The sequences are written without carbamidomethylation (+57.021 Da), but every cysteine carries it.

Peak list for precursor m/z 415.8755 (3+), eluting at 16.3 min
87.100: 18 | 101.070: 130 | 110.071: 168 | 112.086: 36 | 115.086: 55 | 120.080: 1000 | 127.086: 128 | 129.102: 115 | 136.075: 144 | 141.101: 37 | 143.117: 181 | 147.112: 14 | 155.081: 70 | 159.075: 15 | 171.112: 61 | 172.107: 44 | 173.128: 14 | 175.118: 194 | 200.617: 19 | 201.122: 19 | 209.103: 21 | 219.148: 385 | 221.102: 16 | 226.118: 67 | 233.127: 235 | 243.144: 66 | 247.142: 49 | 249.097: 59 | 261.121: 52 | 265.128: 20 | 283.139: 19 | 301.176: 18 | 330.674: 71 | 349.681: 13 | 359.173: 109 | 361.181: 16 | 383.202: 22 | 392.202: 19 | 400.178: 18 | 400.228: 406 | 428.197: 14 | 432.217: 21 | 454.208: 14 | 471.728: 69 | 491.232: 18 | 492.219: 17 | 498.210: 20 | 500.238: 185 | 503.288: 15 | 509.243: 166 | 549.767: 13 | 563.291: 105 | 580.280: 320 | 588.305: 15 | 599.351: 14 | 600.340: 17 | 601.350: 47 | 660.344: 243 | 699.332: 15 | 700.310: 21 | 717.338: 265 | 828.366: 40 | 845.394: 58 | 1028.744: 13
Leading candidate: FVGPQHAGNYR - confident
Chemical formula: C56H80N18O15 | Calculated mass: 1244.6051 Da | Share of listed intensity explained: 63% | Bond coverage: 8 of 10 | From protein: Alpha-1B-glycoprotein (A1BG, P04217) | Location: 459-469 | Organism: Homo sapiens | Neutral mass: 1244.605 Da
Interpreted peaks:
87.100: 18 none | 101.070: 130 imm. Q | 110.071: 168 imm. H | 112.086: 36 imm. R-NH3 | 115.086: 55 none | 120.080: 1000 imm. F | 127.086: 128 internal GP-CO | 129.102: 115 none | 136.075: 144 imm. Y | 141.101: 37 none | 143.117: 181 none | 147.112: 14 none | 155.081: 70 internal GP | 159.075: 15 none | 171.112: 61 none | 172.107: 44 none | 173.128: 14 none | 175.118: 194 y1 | 200.617: 19 none | 201.122: 19 none | 209.103: 21 internal HA | 219.148: 385 a2 | 221.102: 16 none | 226.118: 67 internal PQ | 233.127: 235 none | 243.144: 66 none | 247.142: 49 b2 | 249.097: 59 none | 261.121: 52 none | 265.128: 20 none | 283.139: 19 internal GPQ | 301.176: 18 none | 330.674: 71 none | 349.681: 13 none | 359.173: 109 y6++ | 361.181: 16 none | 383.202: 22 b4-H2O | 392.202: 19 none | 400.178: 18 none | 400.228: 406 none | 428.197: 14 none | 432.217: 21 none | 454.208: 14 none | 471.728: 69 y8++ | 491.232: 18 y4-H2O | 492.219: 17 y4-NH3 | 498.210: 20 none | 500.238: 185 y9++ | 503.288: 15 none | 509.243: 166 y4 | 549.767: 13 y10++ | 563.291: 105 none | 580.280: 320 y5 | 588.305: 15 none | 599.351: 14 none | 600.340: 17 none | 601.350: 47 none | 660.344: 243 none | 699.332: 15 none | 700.310: 21 y6-NH3 | 717.338: 265 y6 | 828.366: 40 y7-NH3 | 845.394: 58 y7 | 1028.744: 13 none

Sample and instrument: Species sampled: Homo sapiens. Experimental condition: material: urine; method: MStern blot, Q Exactive, 75 min gradient, DDA. The peptide ions were fragmented by HCD.